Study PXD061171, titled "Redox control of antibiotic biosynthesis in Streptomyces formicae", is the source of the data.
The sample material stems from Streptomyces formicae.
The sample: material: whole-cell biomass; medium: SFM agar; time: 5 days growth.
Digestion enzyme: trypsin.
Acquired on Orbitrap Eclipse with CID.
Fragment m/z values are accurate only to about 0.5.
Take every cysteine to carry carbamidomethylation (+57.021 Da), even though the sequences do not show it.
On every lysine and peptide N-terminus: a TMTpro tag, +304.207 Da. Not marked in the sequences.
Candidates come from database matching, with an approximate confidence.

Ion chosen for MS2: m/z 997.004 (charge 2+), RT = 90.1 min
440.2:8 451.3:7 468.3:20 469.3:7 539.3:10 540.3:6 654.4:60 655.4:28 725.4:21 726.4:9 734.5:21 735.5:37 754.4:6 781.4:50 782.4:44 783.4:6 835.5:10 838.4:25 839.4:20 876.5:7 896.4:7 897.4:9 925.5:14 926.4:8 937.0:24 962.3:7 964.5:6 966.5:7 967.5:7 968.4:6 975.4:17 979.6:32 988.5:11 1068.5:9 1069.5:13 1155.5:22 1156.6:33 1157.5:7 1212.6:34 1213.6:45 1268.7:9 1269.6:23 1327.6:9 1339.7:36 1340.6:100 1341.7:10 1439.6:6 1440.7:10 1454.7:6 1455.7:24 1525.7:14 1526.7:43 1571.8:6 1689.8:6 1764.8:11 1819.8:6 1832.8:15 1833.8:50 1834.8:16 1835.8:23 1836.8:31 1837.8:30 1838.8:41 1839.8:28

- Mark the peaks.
  y_6 = 781.4, y_7 +D = 896.4, y_8 +A = 967.5, y_9 +T = 1068.5, y_10 +S = 1155.5, y_11 +L = 1268.7, y_12 +A = 1339.7, y_13 +D = 1454.7, y_14 +A = 1525.7, b_1 +Y = 468.3, b_2 +A = 539.3, b_3 +D = 654.4, b_4 +A = 725.4, b_5 +L = 838.4, b_6 +S = 925.5, b_9 +TAD = 1212.6, y_14-H2O 2+ = 754.4, a_6 = 897.4, b_1 M+1 = 469.3, b_3 M+1 = 655.4, b_4 M+1 = 726.4, b_6 M+1 = 926.4

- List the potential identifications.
  * YADALSTADNIMTFR | near certain